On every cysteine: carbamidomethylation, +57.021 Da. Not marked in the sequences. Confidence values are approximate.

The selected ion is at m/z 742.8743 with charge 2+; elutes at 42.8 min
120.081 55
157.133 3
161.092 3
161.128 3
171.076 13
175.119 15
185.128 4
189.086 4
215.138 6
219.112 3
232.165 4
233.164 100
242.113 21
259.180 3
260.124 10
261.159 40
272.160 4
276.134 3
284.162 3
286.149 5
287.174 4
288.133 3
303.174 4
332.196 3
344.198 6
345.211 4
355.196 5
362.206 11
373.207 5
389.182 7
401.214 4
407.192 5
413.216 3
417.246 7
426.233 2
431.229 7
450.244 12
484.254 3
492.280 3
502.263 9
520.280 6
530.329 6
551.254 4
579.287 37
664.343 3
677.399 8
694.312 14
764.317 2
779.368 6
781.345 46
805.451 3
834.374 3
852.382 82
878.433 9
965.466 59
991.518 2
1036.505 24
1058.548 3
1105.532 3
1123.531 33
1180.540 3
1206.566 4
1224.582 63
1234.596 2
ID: FITSALASDEFQR, 99%
Formula: C66H101N17O22
Mass error: +2.2 ppm
Matched intensity: 86%
Bond coverage: 11 of 12
Order not fixed by the main ion series: F1-I2
What each peak is: {"immonium F": 120.081, "internal AL-CO": 157.133, "internal TS-CO": 161.092, "internal TS-H2O": 171.076, "y(1)": 175.119, "internal AL": 185.128, "internal TS": 189.086, "internal IT": 215.138, "a(2)": 233.164, "internal TSA-H2O": 242.113, "internal TSA": 260.124, "b(2)": 261.159, "internal SAL": 272.160, "internal FQ": 276.134, "y(2)-NH3": 286.149, "y(2)": 303.174, "b(3)-H2O": 344.198, "b(3)": 362.206, "internal ITSA": 373.207, "b(4)-H2O": 431.229, "y(3)": 450.244, "a(5)": 492.280, "b(5)-H2O": 502.263, "b(5)": 520.280, "y(4)": 579.287, "y(5)": 694.312, "y(6)-NH3": 764.317, "y(6)": 781.345, "y(7)-H2O": 834.374, "y(7)": 852.382, "y(8)": 965.466, "y(9)": 1036.505, "y(10)-H2O": 1105.532, "y(10)": 1123.531, "y(11)-H2O": 1206.566, "y(11)": 1224.582}

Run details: For digestion, trypsin was used. Instrument and fragmentation method: Q Exactive, HCD.